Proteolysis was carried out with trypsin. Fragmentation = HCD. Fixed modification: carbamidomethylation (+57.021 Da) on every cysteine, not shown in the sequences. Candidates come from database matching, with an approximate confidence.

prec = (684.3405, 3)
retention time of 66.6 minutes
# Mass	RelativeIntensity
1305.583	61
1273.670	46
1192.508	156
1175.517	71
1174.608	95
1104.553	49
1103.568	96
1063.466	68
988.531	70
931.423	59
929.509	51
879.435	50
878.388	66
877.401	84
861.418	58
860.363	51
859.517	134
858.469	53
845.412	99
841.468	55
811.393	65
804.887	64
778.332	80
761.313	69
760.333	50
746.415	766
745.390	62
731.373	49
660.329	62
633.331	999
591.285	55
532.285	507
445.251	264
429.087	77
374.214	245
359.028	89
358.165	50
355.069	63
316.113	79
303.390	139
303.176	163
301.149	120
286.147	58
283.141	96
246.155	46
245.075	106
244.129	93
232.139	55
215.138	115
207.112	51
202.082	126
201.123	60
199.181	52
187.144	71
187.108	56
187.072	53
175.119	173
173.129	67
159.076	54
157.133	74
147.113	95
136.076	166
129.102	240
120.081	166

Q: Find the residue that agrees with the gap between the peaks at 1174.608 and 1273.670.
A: A gap of 99.062 fits valine (V), residue mass 99.068.

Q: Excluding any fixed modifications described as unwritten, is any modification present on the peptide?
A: Negative.

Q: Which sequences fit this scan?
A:
#1 NSVGAEGYVADEIITSAAGAR 99%

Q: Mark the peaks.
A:
633.331: y7
746.415: y8
532.285: y6
445.251: y5
374.214: y4
175.119: y1
136.076: imm Y
303.176: y3
1192.508: b12
202.082: b2
301.149: b3
215.138: internal IT
245.075: internal DE
283.141: b3-H2O
1103.568: y11
1174.608: y12
244.129: internal SVG
877.401: b9
778.332: b8
316.113: internal ADE
187.144: internal IT-CO
988.531: y10
761.313: b8-NH3
1063.466: b11
1305.583: b13
931.423: b10-NH3
286.147: y3-NH3
187.108: internal SV
159.076: internal SA
187.072: internal EG
760.333: b8-H2O
1273.670: y13
246.155: y2

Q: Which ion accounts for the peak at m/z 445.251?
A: For m/z 445.251, the assignment is y5: the last 5 residues (AAGAR), charge 1+.